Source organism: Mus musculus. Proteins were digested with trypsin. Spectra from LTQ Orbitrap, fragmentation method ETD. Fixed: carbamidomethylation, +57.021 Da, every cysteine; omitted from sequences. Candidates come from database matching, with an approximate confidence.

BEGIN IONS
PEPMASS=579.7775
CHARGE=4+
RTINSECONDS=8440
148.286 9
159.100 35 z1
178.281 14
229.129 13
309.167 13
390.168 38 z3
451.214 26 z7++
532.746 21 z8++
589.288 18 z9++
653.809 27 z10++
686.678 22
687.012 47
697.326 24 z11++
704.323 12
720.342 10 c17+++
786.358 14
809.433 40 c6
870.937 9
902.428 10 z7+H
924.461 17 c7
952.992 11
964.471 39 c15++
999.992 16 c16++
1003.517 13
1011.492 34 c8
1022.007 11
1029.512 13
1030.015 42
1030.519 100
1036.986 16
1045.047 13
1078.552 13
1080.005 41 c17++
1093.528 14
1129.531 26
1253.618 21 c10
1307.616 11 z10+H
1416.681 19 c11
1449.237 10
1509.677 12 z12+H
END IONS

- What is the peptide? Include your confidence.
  {"DLYMLRDSELYQVFHACR": "very high"}

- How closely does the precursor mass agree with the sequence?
  The theoretical value, m/z 579.7780, yields a relative error of -0.8 ppm.